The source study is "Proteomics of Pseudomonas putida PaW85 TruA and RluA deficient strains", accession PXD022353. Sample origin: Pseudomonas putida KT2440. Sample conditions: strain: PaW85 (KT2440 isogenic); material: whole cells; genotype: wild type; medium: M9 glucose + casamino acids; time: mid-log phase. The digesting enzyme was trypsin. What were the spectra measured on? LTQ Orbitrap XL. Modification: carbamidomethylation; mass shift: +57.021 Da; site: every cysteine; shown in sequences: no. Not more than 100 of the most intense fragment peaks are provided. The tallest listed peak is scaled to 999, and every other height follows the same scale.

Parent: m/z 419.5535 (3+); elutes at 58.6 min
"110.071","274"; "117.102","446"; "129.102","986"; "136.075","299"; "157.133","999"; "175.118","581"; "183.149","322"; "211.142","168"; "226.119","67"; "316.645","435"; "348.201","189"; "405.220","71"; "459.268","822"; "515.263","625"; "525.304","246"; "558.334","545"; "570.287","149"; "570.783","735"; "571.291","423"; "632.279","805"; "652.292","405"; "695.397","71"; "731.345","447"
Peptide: VQGYNHVLNGR
How sure: confident
Mass error: -2.8 ppm | Intensity explained: 42% | Bond coverage: 6 of 10 | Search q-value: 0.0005 | Measured neutral mass: 1255.639 Da | Order not shown by the fragments: V1-Q2, G3-Y4, L8-G10
Fragment ions: 175.118 = y1, 459.268 = y4, 558.334 = y5, 695.397 = y6, 348.201 = y6^2, 405.220 = y7^2, 515.263 = y9^2, 570.783 = y10-NH3^2, 110.071 = immonium H, 136.075 = immonium Y